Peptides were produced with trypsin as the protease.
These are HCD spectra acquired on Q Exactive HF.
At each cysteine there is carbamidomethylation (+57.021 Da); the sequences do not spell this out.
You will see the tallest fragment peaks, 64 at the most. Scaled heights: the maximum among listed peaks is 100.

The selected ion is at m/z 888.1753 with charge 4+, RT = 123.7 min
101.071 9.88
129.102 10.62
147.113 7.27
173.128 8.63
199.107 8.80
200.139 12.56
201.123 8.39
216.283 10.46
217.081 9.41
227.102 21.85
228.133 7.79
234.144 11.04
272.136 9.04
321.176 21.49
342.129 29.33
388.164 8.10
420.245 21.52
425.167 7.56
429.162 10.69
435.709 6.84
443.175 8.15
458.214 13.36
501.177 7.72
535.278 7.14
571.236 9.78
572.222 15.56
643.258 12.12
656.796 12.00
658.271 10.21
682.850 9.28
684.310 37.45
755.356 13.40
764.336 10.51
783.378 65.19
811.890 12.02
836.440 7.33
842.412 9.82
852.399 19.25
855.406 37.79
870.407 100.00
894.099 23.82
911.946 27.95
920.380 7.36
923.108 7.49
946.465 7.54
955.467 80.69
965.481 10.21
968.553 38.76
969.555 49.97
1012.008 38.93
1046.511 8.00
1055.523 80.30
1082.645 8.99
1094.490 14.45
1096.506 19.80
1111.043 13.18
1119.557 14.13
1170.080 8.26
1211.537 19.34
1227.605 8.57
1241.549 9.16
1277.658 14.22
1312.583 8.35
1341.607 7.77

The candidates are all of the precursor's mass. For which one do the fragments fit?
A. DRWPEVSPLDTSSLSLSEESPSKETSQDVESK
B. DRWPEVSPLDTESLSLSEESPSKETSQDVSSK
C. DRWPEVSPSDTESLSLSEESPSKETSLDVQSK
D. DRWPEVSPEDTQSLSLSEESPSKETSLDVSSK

Answer: D

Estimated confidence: 0.99
Marked peaks: 147.113 is y1, 234.144 is y2, 321.176 is y3, 420.245 is y4, 535.278 is y5, 836.440 is y8, 965.481 is y9, 1277.658 is y12, 682.850 is y13++, 811.890 is y15++, 855.406 is y16++, 911.946 is y17++, 955.467 is y18++, 1012.008 is y19++, 1055.523 is y20++, 1119.557 is y21++, 1170.080 is y22++, 1227.605 is y23++, 894.099 is y25+++, 923.108 is y26+++, 272.136 is b2, 458.214 is b3, 684.310 is b5, 783.378 is b6, 870.407 is b7, 435.709 is b7++, 1096.506 is b9, 1211.537 is b10, 1312.583 is b11, 656.796 is b11++, 764.336 is b13++, 129.102 is y1-H2O, 946.465 is y18-H2O++, 1046.511 is y20-H2O++, 1111.043 is y21-NH3++, 852.399 is b7-H2O, 842.412 is a7, 173.128 is int SL-CO, 199.107 is int PE-CO, 201.123 is int SL, 217.081 is int DT, 227.102 is int PE, 342.129 is int PED, 429.162 is int SPED, 443.175 is int PEDT, 571.236 is int PEDTQ, 658.271 is int PEDTQS, 101.071 is imm. Q